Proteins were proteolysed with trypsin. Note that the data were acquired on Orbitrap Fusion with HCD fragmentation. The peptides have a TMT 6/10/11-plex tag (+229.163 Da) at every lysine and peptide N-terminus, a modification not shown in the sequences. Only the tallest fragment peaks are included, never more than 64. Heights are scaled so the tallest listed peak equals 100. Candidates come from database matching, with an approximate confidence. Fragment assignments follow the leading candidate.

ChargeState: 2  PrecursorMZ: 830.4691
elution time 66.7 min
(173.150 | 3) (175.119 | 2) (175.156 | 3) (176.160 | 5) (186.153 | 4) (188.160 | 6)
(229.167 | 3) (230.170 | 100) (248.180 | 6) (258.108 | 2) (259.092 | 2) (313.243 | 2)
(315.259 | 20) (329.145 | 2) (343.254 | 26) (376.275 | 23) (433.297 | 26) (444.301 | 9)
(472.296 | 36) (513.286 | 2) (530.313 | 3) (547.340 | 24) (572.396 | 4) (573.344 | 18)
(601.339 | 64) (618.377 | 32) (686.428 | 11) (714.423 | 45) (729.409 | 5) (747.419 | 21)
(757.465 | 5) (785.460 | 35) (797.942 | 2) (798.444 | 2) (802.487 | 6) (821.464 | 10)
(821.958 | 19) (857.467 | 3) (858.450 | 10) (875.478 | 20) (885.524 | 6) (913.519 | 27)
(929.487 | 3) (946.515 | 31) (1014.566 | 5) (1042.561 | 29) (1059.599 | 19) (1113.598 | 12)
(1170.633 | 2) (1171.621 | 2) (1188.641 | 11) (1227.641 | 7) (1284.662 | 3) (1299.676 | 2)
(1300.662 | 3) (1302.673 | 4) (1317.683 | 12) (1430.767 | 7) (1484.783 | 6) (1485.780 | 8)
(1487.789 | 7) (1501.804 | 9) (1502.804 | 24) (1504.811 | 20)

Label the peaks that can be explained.
376.275 y1 +K
433.297 y2 +G
547.340 y3 +N
618.377 y4 +A
747.419 y5 +E
875.478 y6 +Q
946.515 y7 +A
1059.599 y8 +L
1188.641 y9 +E
1317.683 y10 +E
343.254 b1 +L
472.296 b2 +E
601.339 b3 +E
714.423 b4 +L
785.460 b5 +A
913.519 b6 +Q
1042.561 b7 +E
1113.598 b8 +A
1227.641 b9 +N
1284.662 b10 +G
729.409 y5-H2O
857.467 y6-H2O
858.450 y6-NH3
929.487 y7-NH3
1170.633 y9-H2O
1171.621 y9-NH3
1299.676 y10-H2O
1300.662 y10-NH3
315.259 a1
444.301 a2
573.344 a3
686.428 a4
757.465 a5
885.524 a6
1014.566 a7
821.464 p-H2O²⁺
821.958 p-NH3²⁺
258.108 QE internal
259.092 EE internal
329.145 AQE internal
230.170 cleaved tag

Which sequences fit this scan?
{"LEELAQEANGK": "99%"}

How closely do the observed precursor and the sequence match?
We calculate m/z 830.4695, so the error is -0.5 ppm.

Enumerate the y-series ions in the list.
y1, y2, y3, y4, y5, y6, y7, y8, y9 and y10.

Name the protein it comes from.
UDP-N-acetylglucosamine diphosphorylase (mmy, Q8IGT8), residues 199 to 209.